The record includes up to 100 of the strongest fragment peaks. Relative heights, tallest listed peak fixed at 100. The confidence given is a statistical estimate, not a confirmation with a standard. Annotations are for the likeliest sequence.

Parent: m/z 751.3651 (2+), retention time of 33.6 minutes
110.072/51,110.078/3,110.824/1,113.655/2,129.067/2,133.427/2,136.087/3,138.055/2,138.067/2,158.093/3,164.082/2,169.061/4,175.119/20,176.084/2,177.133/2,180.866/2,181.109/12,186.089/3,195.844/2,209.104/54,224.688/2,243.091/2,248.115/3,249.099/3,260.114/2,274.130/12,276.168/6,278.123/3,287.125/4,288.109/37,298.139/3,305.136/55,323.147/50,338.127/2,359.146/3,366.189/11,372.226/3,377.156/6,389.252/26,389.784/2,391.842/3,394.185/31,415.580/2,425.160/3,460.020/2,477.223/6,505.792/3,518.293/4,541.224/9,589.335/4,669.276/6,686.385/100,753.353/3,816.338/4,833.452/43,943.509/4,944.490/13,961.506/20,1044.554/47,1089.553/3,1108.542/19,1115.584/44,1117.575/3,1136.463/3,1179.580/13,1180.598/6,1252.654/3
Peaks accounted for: y6 = 686.385, b3-H2O = 305.136, internal HA = 209.104, immonium H = 110.072, b3 = 323.147, y9-CH4SO = 1044.554, y10-CH4SO = 1115.584, y7 = 833.452, b4 = 394.185, y3 = 389.252, y8 = 961.506, y1 = 175.119, y9 = 1108.542, y10 = 1179.580, y8-NH3 = 944.490, internal HA-CO = 181.109, a4 = 366.189, b5 = 541.224, b4-NH3 = 377.156, b5-CH4SO = 477.223, y2 = 276.168, b6 = 669.276, y5 = 589.335, b2-NH3 = 169.061, b7 = 816.338, y4 = 518.293, y8-H2O = 943.509, y11-CH4SO = 1252.654, internal PAE = 298.139, a2 = 158.093, b2 = 186.089, y3-NH3 = 372.226
Suggested sequence: GQHAM[+15.9949]QFPAELTR, 99%
Chemical formula: C64H100N20O20S
Intensity explained: 83%
Protein: Adhesion G-protein coupled receptor G5 (ADGRG5, Q8IZF4)
Residues the ladder does not order: G1-Q2

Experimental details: The sample derives from Homo sapiens. Digestion protease: trypsin. Method used for fragmentation: HCD.